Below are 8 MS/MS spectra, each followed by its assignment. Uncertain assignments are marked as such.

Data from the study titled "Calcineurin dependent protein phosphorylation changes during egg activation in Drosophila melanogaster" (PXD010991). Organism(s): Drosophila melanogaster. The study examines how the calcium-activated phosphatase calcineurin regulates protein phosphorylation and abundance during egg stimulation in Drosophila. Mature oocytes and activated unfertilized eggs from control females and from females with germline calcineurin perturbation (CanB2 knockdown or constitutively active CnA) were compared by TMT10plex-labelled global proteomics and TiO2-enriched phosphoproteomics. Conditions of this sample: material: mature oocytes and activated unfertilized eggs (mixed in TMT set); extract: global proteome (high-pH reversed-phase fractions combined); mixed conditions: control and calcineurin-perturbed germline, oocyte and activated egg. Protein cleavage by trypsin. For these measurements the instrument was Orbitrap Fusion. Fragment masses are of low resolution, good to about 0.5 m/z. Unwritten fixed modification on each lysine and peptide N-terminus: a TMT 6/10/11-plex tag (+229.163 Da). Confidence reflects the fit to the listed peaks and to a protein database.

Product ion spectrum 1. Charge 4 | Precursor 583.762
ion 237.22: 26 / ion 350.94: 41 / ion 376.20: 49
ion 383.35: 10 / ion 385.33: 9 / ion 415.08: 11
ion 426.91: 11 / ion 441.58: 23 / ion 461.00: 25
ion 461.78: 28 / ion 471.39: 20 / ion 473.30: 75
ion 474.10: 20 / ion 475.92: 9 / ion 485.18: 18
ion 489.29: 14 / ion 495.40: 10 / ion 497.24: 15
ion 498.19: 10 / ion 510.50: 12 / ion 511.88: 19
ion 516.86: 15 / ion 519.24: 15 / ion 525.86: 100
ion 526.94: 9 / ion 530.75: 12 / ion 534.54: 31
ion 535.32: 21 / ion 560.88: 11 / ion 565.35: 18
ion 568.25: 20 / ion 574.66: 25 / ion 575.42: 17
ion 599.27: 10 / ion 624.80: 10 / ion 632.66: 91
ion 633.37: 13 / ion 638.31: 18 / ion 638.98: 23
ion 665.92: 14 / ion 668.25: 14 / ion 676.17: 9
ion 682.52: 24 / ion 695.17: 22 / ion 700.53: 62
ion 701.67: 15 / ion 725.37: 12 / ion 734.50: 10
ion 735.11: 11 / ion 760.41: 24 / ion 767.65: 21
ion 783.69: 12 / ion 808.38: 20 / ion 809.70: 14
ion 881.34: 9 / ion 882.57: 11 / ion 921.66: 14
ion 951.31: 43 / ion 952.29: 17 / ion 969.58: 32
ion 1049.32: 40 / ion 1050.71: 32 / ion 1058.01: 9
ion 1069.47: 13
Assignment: FNFEDSVESSPS(+79.97)GS(+79.97)PK
Confidence: low, 60%
Other candidates: FNFEDSVESS(+79.97)PSGS(+79.97)PK (very low, 30%); FNFEDSVESS(+79.97)PS(+79.97)GSPK (very low, 5%)
Fragment assignments, assuming the first:
ion 237.22: 26 = none / ion 350.94: 41 = none / ion 376.20: 49 = y1+
ion 383.35: 10 = none / ion 385.33: 9 = none / ion 415.08: 11 = none
ion 426.91: 11 = none / ion 441.58: 23 = none / ion 461.00: 25 = none
ion 461.78: 28 = none / ion 471.39: 20 = none / ion 473.30: 75 = y2+
ion 474.10: 20 = y2+ iso1 / ion 475.92: 9 = none / ion 485.18: 18 = none
ion 489.29: 14 = none / ion 495.40: 10 = none / ion 497.24: 15 = none
ion 498.19: 10 = none / ion 510.50: 12 = none / ion 511.88: 19 = none
ion 516.86: 15 = none / ion 519.24: 15 = none / ion 525.86: 100 = none
ion 526.94: 9 = none / ion 530.75: 12 = none / ion 534.54: 31 = none
ion 535.32: 21 = none / ion 560.88: 11 = none / ion 565.35: 18 = none
ion 568.25: 20 = y8++ / ion 574.66: 25 = none / ion 575.42: 17 = none
ion 599.27: 10 = b8++ or y4-H3PO4+ / ion 624.80: 10 = none / ion 632.66: 91 = y9++
ion 633.37: 13 = none / ion 638.31: 18 = b3+ / ion 638.98: 23 = none
ion 665.92: 14 = none / ion 668.25: 14 = none / ion 676.17: 9 = none
ion 682.52: 24 = y10++ / ion 695.17: 22 = none / ion 700.53: 62 = none
ion 701.67: 15 = none / ion 725.37: 12 = none / ion 734.50: 10 = none
ion 735.11: 11 = b11++ / ion 760.41: 24 = none / ion 767.65: 21 = none
ion 783.69: 12 = y12++ / ion 808.38: 20 = none / ion 809.70: 14 = none
ion 881.34: 9 = b14-H3PO4++ / ion 882.57: 11 = b5+ / ion 921.66: 14 = y14++ or b14-H2O++
ion 951.31: 43 = none / ion 952.29: 17 = none / ion 969.58: 32 = b6+
ion 1049.32: 40 = none / ion 1050.71: 32 = none / ion 1058.01: 9 = none
ion 1069.47: 13 = none

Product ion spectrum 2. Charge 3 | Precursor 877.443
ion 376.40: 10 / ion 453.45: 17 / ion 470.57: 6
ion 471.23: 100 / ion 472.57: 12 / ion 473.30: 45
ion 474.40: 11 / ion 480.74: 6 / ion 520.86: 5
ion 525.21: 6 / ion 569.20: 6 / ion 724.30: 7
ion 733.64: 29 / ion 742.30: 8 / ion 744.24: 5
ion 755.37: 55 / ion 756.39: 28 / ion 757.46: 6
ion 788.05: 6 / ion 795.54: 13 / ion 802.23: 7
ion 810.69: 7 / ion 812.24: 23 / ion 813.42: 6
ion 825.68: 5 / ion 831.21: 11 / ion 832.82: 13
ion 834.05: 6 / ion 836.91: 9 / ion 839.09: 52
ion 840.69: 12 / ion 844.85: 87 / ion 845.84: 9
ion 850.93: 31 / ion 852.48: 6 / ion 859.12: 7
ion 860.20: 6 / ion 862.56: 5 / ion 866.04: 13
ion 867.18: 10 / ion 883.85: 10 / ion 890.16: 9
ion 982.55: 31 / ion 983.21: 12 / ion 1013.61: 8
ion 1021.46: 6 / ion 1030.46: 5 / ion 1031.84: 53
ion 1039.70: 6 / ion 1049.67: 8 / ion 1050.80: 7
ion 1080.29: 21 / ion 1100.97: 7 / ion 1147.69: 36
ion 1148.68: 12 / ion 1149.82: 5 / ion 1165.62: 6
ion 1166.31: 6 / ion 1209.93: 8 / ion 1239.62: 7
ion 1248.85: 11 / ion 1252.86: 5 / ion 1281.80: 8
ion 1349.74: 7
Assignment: AST(+79.97)PEKETTPQS(+79.97)PGQPK
Confidence: low, 60%
Other candidates: AS(+79.97)TPEKETTPQS(+79.97)PGQPK (very low, 30%)
Fragment assignments, assuming the first:
ion 376.40: 10 = y1+ / ion 453.45: 17 = none / ion 470.57: 6 = none
ion 471.23: 100 = b3-H3PO4+ / ion 472.57: 12 = none / ion 473.30: 45 = y2+
ion 474.40: 11 = y2+ iso1 / ion 480.74: 6 = none / ion 520.86: 5 = none
ion 525.21: 6 = none / ion 569.20: 6 = b3+ / ion 724.30: 7 = none
ion 733.64: 29 = b9-H2O++ / ion 742.30: 8 = none / ion 744.24: 5 = none
ion 755.37: 55 = y5+ / ion 756.39: 28 = y5+ iso1 / ion 757.46: 6 = none
ion 788.05: 6 = none / ion 795.54: 13 = b5+ / ion 802.23: 7 = none
ion 810.69: 7 = none / ion 812.24: 23 = none / ion 813.42: 6 = none
ion 825.68: 5 = none / ion 831.21: 11 = none / ion 832.82: 13 = none
ion 834.05: 6 = none / ion 836.91: 9 = none / ion 839.09: 52 = none
ion 840.69: 12 = none / ion 844.85: 87 = p-H3PO4+++ / ion 845.84: 9 = none
ion 850.93: 31 = none / ion 852.48: 6 = none / ion 859.12: 7 = none
ion 860.20: 6 = none / ion 862.56: 5 = none / ion 866.04: 13 = none
ion 867.18: 10 = none / ion 883.85: 10 = none / ion 890.16: 9 = none
ion 982.55: 31 = none / ion 983.21: 12 = y13++ / ion 1013.61: 8 = none
ion 1021.46: 6 = none / ion 1030.46: 5 = b15-H3PO4++ / ion 1031.84: 53 = y14++
ion 1039.70: 6 = none / ion 1049.67: 8 = y8-H3PO4+ / ion 1050.80: 7 = none
ion 1080.29: 21 = none / ion 1100.97: 7 = none / ion 1147.69: 36 = y8+
ion 1148.68: 12 = y8+ iso1 / ion 1149.82: 5 = none / ion 1165.62: 6 = y16++
ion 1166.31: 6 = none / ion 1209.93: 8 = none / ion 1239.62: 7 = none
ion 1248.85: 11 = y9+ / ion 1252.86: 5 = none / ion 1281.80: 8 = b7+
ion 1349.74: 7 = y10+

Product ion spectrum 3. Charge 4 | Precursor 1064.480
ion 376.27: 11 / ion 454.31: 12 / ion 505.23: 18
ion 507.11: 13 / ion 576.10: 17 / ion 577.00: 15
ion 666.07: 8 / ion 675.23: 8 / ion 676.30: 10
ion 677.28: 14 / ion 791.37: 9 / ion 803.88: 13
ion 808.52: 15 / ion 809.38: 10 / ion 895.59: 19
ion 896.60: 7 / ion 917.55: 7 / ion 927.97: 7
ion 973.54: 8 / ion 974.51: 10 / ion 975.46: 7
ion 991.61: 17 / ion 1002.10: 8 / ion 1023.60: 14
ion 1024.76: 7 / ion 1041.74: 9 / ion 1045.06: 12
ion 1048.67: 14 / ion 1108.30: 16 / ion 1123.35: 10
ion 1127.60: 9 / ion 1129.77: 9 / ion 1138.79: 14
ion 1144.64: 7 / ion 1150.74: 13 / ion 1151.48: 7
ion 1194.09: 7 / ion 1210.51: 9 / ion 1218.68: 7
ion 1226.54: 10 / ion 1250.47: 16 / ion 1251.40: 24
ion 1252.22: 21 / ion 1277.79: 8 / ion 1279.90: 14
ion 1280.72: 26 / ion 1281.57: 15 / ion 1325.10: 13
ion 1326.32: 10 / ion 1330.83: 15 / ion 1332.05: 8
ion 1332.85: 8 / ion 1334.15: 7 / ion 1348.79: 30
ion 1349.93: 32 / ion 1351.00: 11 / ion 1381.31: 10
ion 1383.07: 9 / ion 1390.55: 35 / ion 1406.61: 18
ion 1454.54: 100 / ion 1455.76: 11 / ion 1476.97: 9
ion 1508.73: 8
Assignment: S(+79.97)KEDVLTS(+79.97)EDEDEFEEFMQPLDQSMTAEK
Confidence: low, 60%
Other candidates: S(+79.97)KEDVLT(+79.97)SEDEDEFEEFMQPLDQSMTAEK (very low, 25%); SKEDVLT(+79.97)S(+79.97)EDEDEFEEFMQPLDQSMTAEK (very low, 15%)
Fragment assignments, assuming the first:
ion 376.27: 11 = y1+ / ion 454.31: 12 = none / ion 505.23: 18 = y2+
ion 507.11: 13 = none / ion 576.10: 17 = none / ion 577.00: 15 = none
ion 666.07: 8 = none / ion 675.23: 8 = none / ion 676.30: 10 = none
ion 677.28: 14 = y4+ / ion 791.37: 9 = none / ion 803.88: 13 = none
ion 808.52: 15 = y5+ / ion 809.38: 10 = y5+ iso1 / ion 895.59: 19 = y6+
ion 896.60: 7 = y6+ iso1 / ion 917.55: 7 = none / ion 927.97: 7 = none
ion 973.54: 8 = none / ion 974.51: 10 = none / ion 975.46: 7 = none
ion 991.61: 17 = none / ion 1002.10: 8 = none / ion 1023.60: 14 = y7+
ion 1024.76: 7 = y7+ iso1 / ion 1041.74: 9 = none / ion 1045.06: 12 = none
ion 1048.67: 14 = b13++ / ion 1108.30: 16 = none / ion 1123.35: 10 = none
ion 1127.60: 9 = none / ion 1129.77: 9 = none / ion 1138.79: 14 = y8+
ion 1144.64: 7 = none / ion 1150.74: 13 = none / ion 1151.48: 7 = none
ion 1194.09: 7 = none / ion 1210.51: 9 = b6+ / ion 1218.68: 7 = none
ion 1226.54: 10 = none / ion 1250.47: 16 = none / ion 1251.40: 24 = b16++
ion 1252.22: 21 = none / ion 1277.79: 8 = none / ion 1279.90: 14 = none
ion 1280.72: 26 = none / ion 1281.57: 15 = none / ion 1325.10: 13 = none
ion 1326.32: 10 = none / ion 1330.83: 15 = y10-H2O+ / ion 1332.05: 8 = none
ion 1332.85: 8 = none / ion 1334.15: 7 = none / ion 1348.79: 30 = y10+
ion 1349.93: 32 = none / ion 1351.00: 11 = none / ion 1381.31: 10 = b18-H2O++
ion 1383.07: 9 = none / ion 1390.55: 35 = b18++ / ion 1406.61: 18 = none
ion 1454.54: 100 = b19++ / ion 1455.76: 11 = none / ion 1476.97: 9 = y11+
ion 1508.73: 8 = none

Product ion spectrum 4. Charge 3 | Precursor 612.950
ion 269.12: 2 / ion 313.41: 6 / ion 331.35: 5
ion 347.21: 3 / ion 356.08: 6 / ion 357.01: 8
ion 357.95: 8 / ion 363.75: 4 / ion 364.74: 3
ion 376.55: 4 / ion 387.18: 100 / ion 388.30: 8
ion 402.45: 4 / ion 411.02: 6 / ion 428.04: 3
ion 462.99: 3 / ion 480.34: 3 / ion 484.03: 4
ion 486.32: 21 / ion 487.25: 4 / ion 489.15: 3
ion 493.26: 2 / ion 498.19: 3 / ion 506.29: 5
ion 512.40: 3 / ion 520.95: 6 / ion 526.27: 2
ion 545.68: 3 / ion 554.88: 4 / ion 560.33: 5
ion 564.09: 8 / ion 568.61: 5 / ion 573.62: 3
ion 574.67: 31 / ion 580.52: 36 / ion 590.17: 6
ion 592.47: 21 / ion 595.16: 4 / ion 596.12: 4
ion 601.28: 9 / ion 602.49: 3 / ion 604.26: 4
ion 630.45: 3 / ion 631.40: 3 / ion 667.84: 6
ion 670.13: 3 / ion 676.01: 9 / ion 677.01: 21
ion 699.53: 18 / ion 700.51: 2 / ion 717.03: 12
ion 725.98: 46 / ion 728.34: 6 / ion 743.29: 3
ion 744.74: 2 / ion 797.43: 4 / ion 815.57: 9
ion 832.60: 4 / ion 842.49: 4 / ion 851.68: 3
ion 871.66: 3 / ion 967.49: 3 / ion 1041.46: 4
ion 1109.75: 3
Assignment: TPSDS(+79.97)PTNNQVPDR
Confidence: medium, 65%
Other candidates: TPSDSPT(+79.97)NNQVPDR (very low, 25%); TPS(+79.97)DSPTNNQVPDR (very low, 5%)
Fragment assignments, assuming the first:
ion 269.12: 2 = none / ion 313.41: 6 = none / ion 331.35: 5 = none
ion 347.21: 3 = none / ion 356.08: 6 = none / ion 357.01: 8 = none
ion 357.95: 8 = none / ion 363.75: 4 = none / ion 364.74: 3 = none
ion 376.55: 4 = none / ion 387.18: 100 = y3+ / ion 388.30: 8 = y3+ iso1
ion 402.45: 4 = none / ion 411.02: 6 = none / ion 428.04: 3 = none
ion 462.99: 3 = none / ion 480.34: 3 = none / ion 484.03: 4 = none
ion 486.32: 21 = y4+ / ion 487.25: 4 = none / ion 489.15: 3 = none
ion 493.26: 2 = none / ion 498.19: 3 = none / ion 506.29: 5 = b8-H3PO4++
ion 512.40: 3 = none / ion 520.95: 6 = y9++ / ion 526.27: 2 = none
ion 545.68: 3 = none / ion 554.88: 4 = none / ion 560.33: 5 = none
ion 564.09: 8 = none / ion 568.61: 5 = none / ion 573.62: 3 = none
ion 574.67: 31 = none / ion 580.52: 36 = p-H3PO4+++ / ion 590.17: 6 = none
ion 592.47: 21 = none / ion 595.16: 4 = none / ion 596.12: 4 = none
ion 601.28: 9 = none / ion 602.49: 3 = none / ion 604.26: 4 = y10++
ion 630.45: 3 = b4+ / ion 631.40: 3 = none / ion 667.84: 6 = none
ion 670.13: 3 = none / ion 676.01: 9 = b10++ / ion 677.01: 21 = b11-H3PO4++
ion 699.53: 18 = b5-H3PO4+ / ion 700.51: 2 = b5-H3PO4+ iso1 / ion 717.03: 12 = b11-H2O++
ion 725.98: 46 = b11++ / ion 728.34: 6 = y6+ / ion 743.29: 3 = none
ion 744.74: 2 = none / ion 797.43: 4 = b5+ / ion 815.57: 9 = none
ion 832.60: 4 = none / ion 842.49: 4 = y7+ / ion 851.68: 3 = none
ion 871.66: 3 = none / ion 967.49: 3 = none / ion 1041.46: 4 = none
ion 1109.75: 3 = none

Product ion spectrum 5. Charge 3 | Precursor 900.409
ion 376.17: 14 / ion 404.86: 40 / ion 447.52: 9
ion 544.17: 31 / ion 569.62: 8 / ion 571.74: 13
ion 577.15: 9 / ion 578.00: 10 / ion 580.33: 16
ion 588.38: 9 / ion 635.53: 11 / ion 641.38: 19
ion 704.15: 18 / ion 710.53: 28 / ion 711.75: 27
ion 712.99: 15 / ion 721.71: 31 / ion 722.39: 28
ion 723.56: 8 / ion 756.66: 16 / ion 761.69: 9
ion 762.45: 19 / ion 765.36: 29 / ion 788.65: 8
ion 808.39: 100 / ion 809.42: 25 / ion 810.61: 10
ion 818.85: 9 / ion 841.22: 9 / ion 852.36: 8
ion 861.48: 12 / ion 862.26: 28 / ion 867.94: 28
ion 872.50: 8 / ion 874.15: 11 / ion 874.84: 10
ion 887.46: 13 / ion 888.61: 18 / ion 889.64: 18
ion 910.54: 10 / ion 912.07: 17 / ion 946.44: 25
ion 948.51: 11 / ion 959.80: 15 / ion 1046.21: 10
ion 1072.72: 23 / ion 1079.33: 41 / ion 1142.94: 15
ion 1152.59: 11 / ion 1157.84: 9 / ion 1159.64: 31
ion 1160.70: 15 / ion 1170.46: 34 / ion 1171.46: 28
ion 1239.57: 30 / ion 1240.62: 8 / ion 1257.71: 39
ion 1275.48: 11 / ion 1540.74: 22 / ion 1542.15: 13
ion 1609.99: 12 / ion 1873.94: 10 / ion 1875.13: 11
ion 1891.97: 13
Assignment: ANQDS(+79.97)DTESPSVSYTPS(+79.97)PAK
Confidence: medium, 65%
Other candidates: ANQDSDTES(+79.97)PSVSYTPS(+79.97)PAK (very low, 10%); ANQDSDT(+79.97)ESPSVSYTPS(+79.97)PAK (very low, 10%)
Fragment assignments, assuming the first:
ion 376.17: 14 = y1+ / ion 404.86: 40 = y5++ / ion 447.52: 9 = y2+
ion 544.17: 31 = y3+ / ion 569.62: 8 = none / ion 571.74: 13 = none
ion 577.15: 9 = none / ion 578.00: 10 = none / ion 580.33: 16 = y8++ or b9-H3PO4++
ion 588.38: 9 = none / ion 635.53: 11 = none / ion 641.38: 19 = b4-NH3+
ion 704.15: 18 = none / ion 710.53: 28 = y5-H3PO4+ / ion 711.75: 27 = none
ion 712.99: 15 = none / ion 721.71: 31 = b11++ or y11++ / ion 722.39: 28 = none
ion 723.56: 8 = none / ion 756.66: 16 = y12-H2O++ / ion 761.69: 9 = none
ion 762.45: 19 = none / ion 765.36: 29 = y12++ or b13-H3PO4++ / ion 788.65: 8 = none
ion 808.39: 100 = y5+ / ion 809.42: 25 = y5+ iso1 / ion 810.61: 10 = none
ion 818.85: 9 = none / ion 841.22: 9 = none / ion 852.36: 8 = none
ion 861.48: 12 = none / ion 862.26: 28 = none / ion 867.94: 28 = p-H3PO4+++
ion 872.50: 8 = none / ion 874.15: 11 = none / ion 874.84: 10 = none
ion 887.46: 13 = none / ion 888.61: 18 = none / ion 889.64: 18 = none
ion 910.54: 10 = none / ion 912.07: 17 = none / ion 946.44: 25 = none
ion 948.51: 11 = none / ion 959.80: 15 = none / ion 1046.21: 10 = none
ion 1072.72: 23 = y7+ / ion 1079.33: 41 = y17++ / ion 1142.94: 15 = y18++
ion 1152.59: 11 = b8-H2O+ / ion 1157.84: 9 = none / ion 1159.64: 31 = y8+
ion 1160.70: 15 = none / ion 1170.46: 34 = b8+ / ion 1171.46: 28 = b8+ iso1
ion 1239.57: 30 = b9-H2O+ / ion 1240.62: 8 = b9-H2O+ iso1 / ion 1257.71: 39 = b9+
ion 1275.48: 11 = none / ion 1540.74: 22 = b12+ / ion 1542.15: 13 = none
ion 1609.99: 12 = none / ion 1873.94: 10 = b15-H2O+ / ion 1875.13: 11 = b15-H2O+ iso1
ion 1891.97: 13 = b15+

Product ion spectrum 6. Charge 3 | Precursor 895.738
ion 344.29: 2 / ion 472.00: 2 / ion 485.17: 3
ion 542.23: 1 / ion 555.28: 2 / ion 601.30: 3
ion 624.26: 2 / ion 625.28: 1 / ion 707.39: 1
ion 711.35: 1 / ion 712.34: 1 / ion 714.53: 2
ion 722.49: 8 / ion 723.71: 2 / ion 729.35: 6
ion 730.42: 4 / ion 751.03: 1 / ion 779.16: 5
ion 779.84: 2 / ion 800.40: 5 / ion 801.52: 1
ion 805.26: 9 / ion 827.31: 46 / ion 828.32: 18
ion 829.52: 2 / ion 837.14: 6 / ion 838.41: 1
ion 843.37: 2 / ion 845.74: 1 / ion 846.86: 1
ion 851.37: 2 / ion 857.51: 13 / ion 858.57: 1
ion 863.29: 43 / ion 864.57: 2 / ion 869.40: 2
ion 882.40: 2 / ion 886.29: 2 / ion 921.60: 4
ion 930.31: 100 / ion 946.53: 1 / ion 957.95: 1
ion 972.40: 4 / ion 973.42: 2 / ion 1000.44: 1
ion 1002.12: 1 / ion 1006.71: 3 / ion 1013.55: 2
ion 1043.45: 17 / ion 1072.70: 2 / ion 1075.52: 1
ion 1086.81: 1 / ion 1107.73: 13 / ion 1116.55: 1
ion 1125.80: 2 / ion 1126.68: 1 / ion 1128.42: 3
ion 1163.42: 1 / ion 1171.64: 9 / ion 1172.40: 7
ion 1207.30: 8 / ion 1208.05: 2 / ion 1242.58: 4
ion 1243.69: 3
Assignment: ALQGDEENKNDDAPEEQASS(+79.97)
Confidence: medium, 80%
Other candidates: ALQGDEENKNDDAPEEQAS(+79.97)S (very low, 20%)
Fragment assignments, assuming the first:
ion 344.29: 2 = none / ion 472.00: 2 = none / ion 485.17: 3 = none
ion 542.23: 1 = none / ion 555.28: 2 = none / ion 601.30: 3 = y5+
ion 624.26: 2 = none / ion 625.28: 1 = none / ion 707.39: 1 = none
ion 711.35: 1 = none / ion 712.34: 1 = none / ion 714.53: 2 = none
ion 722.49: 8 = b9++ / ion 723.71: 2 = none / ion 729.35: 6 = y7-H3PO4+
ion 730.42: 4 = none / ion 751.03: 1 = none / ion 779.16: 5 = none
ion 779.84: 2 = none / ion 800.40: 5 = none / ion 801.52: 1 = none
ion 805.26: 9 = none / ion 827.31: 46 = y7+ / ion 828.32: 18 = y7+ iso1
ion 829.52: 2 = none / ion 837.14: 6 = b11++ / ion 838.41: 1 = none
ion 843.37: 2 = none / ion 845.74: 1 = none / ion 846.86: 1 = none
ion 851.37: 2 = none / ion 857.51: 13 = y13++ / ion 858.57: 1 = none
ion 863.29: 43 = p-H3PO4+++ / ion 864.57: 2 = none / ion 869.40: 2 = none
ion 882.40: 2 = none / ion 886.29: 2 = none / ion 921.60: 4 = none
ion 930.31: 100 = b13++ / ion 946.53: 1 = none / ion 957.95: 1 = none
ion 972.40: 4 = b7+ / ion 973.42: 2 = b7+ iso1 / ion 1000.44: 1 = none
ion 1002.12: 1 = none / ion 1006.71: 3 = none / ion 1013.55: 2 = y9+
ion 1043.45: 17 = b15++ / ion 1072.70: 2 = none / ion 1075.52: 1 = none
ion 1086.81: 1 = none / ion 1107.73: 13 = b16++ / ion 1116.55: 1 = none
ion 1125.80: 2 = none / ion 1126.68: 1 = none / ion 1128.42: 3 = y10+
ion 1163.42: 1 = none / ion 1171.64: 9 = b17++ / ion 1172.40: 7 = none
ion 1207.30: 8 = b18++ / ion 1208.05: 2 = none / ion 1242.58: 4 = y11+
ion 1243.69: 3 = y11+ iso1

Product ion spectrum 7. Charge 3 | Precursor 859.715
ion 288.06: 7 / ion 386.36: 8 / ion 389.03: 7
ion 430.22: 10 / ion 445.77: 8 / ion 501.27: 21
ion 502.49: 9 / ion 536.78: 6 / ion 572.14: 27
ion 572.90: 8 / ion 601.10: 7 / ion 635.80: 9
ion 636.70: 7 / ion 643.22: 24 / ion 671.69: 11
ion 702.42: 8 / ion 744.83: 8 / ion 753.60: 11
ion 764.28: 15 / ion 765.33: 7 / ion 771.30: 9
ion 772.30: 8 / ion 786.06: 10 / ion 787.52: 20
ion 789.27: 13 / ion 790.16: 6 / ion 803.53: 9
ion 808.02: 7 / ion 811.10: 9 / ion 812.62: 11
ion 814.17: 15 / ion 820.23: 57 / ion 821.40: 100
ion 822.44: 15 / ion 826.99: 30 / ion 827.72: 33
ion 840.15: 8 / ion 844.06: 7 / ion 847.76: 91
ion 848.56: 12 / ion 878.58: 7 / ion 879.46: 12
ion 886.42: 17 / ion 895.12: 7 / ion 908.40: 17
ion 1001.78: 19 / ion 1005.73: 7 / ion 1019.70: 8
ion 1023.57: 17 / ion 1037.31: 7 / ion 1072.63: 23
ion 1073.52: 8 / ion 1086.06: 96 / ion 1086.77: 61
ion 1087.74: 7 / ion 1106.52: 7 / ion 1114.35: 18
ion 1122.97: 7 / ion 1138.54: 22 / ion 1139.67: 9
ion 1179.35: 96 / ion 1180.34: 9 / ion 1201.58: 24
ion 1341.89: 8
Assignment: EAAAAGADDAES(+79.97)ADDSGKGETT
Confidence: high, 99%
Mods: phosphorylation on S12
Formula: C94[13C]8H164N25[15N]2O48P
Backbone bonds with an ion: 17 of 21
Fragment assignments:
ion 288.06: 7 = none / ion 386.36: 8 = b7++ / ion 389.03: 7 = y4-H2O+
ion 430.22: 10 = b2+ / ion 445.77: 8 = none / ion 501.27: 21 = b3+
ion 502.49: 9 = none / ion 536.78: 6 = b10++ / ion 572.14: 27 = b4+
ion 572.90: 8 = none / ion 601.10: 7 = none / ion 635.80: 9 = b12-H3PO4++
ion 636.70: 7 = none / ion 643.22: 24 = b5+ / ion 671.69: 11 = b13-H3PO4++
ion 702.42: 8 = none / ion 744.83: 8 = none / ion 753.60: 11 = y12++
ion 764.28: 15 = y5+ / ion 765.33: 7 = y5+ iso1 / ion 771.30: 9 = b7+
ion 772.30: 8 = none / ion 786.06: 10 = none / ion 787.52: 20 = none
ion 789.27: 13 = y13++ / ion 790.16: 6 = none / ion 803.53: 9 = none
ion 808.02: 7 = none / ion 811.10: 9 = none / ion 812.62: 11 = none
ion 814.17: 15 = none / ion 820.23: 57 = none / ion 821.40: 100 = y6+
ion 822.44: 15 = y6+ iso1 / ion 826.99: 30 = none / ion 827.72: 33 = none
ion 840.15: 8 = none / ion 844.06: 7 = none / ion 847.76: 91 = none
ion 848.56: 12 = none / ion 878.58: 7 = none / ion 879.46: 12 = none
ion 886.42: 17 = b8+ / ion 895.12: 7 = none / ion 908.40: 17 = y7+
ion 1001.78: 19 = none / ion 1005.73: 7 = none / ion 1019.70: 8 = none
ion 1023.57: 17 = y8+ / ion 1037.31: 7 = b18-H3PO4++ / ion 1072.63: 23 = b10+
ion 1073.52: 8 = b10+ iso1 / ion 1086.06: 96 = b18++ / ion 1086.77: 61 = none
ion 1087.74: 7 = none / ion 1106.52: 7 = none / ion 1114.35: 18 = b19++
ion 1122.97: 7 = none / ion 1138.54: 22 = y9+ / ion 1139.67: 9 = y9+ iso1
ion 1179.35: 96 = b20++ / ion 1180.34: 9 = none / ion 1201.58: 24 = b11+
ion 1341.89: 8 = none

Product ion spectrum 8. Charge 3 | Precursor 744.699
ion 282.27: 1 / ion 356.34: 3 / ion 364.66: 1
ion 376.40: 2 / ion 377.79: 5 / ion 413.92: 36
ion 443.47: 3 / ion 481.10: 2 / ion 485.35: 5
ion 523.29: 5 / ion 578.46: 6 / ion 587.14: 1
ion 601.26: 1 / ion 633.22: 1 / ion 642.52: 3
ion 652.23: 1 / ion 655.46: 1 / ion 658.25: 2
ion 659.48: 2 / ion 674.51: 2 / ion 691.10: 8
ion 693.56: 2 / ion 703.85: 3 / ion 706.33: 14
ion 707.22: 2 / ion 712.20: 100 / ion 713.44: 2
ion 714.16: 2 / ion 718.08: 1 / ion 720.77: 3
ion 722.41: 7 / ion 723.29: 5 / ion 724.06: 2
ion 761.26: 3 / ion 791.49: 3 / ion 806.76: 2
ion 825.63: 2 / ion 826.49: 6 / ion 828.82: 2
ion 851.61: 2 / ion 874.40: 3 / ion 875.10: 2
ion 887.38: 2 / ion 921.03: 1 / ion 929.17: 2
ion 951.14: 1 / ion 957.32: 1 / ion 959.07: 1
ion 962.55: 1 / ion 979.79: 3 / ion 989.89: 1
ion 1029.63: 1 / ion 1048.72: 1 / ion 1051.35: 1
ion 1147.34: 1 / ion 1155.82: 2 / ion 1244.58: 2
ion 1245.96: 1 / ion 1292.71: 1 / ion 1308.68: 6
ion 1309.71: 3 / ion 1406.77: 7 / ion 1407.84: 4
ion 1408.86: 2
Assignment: VRPEDPYS(+79.97)QEAQM(+15.99)K
Confidence: high, 99%
Mods: phosphorylation on S8 and oxidation on M13
Formula: C87[13C]8H153N22[15N]2O33PS
Backbone bonds with an ion: 9 of 13
Fragment assignments:
ion 282.27: 1 = none / ion 356.34: 3 = b4++ / ion 364.66: 1 = none
ion 376.40: 2 = y1+ / ion 377.79: 5 = none / ion 413.92: 36 = b5++
ion 443.47: 3 = none / ion 481.10: 2 = none / ion 485.35: 5 = b2+
ion 523.29: 5 = y2+ / ion 578.46: 6 = b8-H3PO4++ / ion 587.14: 1 = none
ion 601.26: 1 = none / ion 633.22: 1 = none / ion 642.52: 3 = b9-H3PO4++
ion 652.23: 1 = none / ion 655.46: 1 = none / ion 658.25: 2 = none
ion 659.48: 2 = none / ion 674.51: 2 = none / ion 691.10: 8 = b9++
ion 693.56: 2 = none / ion 703.85: 3 = y9++ / ion 706.33: 14 = none
ion 707.22: 2 = none / ion 712.20: 100 = p-H3PO4+++ / ion 713.44: 2 = none
ion 714.16: 2 = none / ion 718.08: 1 = none / ion 720.77: 3 = none
ion 722.41: 7 = y4+ / ion 723.29: 5 = none / ion 724.06: 2 = none
ion 761.26: 3 = y10++ / ion 791.49: 3 = b11++ / ion 806.76: 2 = none
ion 825.63: 2 = none / ion 826.49: 6 = b5+ / ion 828.82: 2 = none
ion 851.61: 2 = none / ion 874.40: 3 = y12++ / ion 875.10: 2 = none
ion 887.38: 2 = none / ion 921.03: 1 = none / ion 929.17: 2 = none
ion 951.14: 1 = none / ion 957.32: 1 = none / ion 959.07: 1 = none
ion 962.55: 1 = none / ion 979.79: 3 = y6+ / ion 989.89: 1 = none
ion 1029.63: 1 = none / ion 1048.72: 1 = none / ion 1051.35: 1 = none
ion 1147.34: 1 = none / ion 1155.82: 2 = none / ion 1244.58: 2 = none
ion 1245.96: 1 = none / ion 1292.71: 1 = none / ion 1308.68: 6 = y9-H3PO4+
ion 1309.71: 3 = none / ion 1406.77: 7 = y9+ / ion 1407.84: 4 = y9+ iso1
ion 1408.86: 2 = none